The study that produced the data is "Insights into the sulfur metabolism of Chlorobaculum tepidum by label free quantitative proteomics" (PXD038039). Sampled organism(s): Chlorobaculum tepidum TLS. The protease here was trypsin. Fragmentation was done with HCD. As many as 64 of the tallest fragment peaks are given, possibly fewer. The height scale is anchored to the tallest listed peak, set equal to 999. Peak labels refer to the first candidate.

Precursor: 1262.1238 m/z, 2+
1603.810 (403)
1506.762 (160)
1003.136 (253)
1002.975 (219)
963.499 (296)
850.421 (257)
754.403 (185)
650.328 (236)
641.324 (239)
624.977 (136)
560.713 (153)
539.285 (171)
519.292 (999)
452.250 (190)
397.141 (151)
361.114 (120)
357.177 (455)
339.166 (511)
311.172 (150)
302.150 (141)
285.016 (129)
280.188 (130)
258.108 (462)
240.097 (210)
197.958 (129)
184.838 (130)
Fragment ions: y5 at 519.292, y6 at 650.328, y8 at 850.421, y9 at 963.499, y14 at 1506.762, y15 at 1603.810, b2 at 258.108, b3 at 357.177, b2-H2O at 240.097, b3-H2O at 339.166, b4-H2O at 452.250, internal PGF at 302.150, internal PNSTQI at 641.324
Top hit: EQVLFSSEPNSTQIIAEMPGFAK
Reliability: fairly confident, 90%
Alternative assignments: none
PTMs: none | From protein: DNA-directed RNA polymerase subunit beta' (rpoC, Q8KG14) | Position in protein: 1079-1101 | Order not fixed by the main ion series: E1-Q2, L4-E8, N10-I14, A16-E17, P19-K23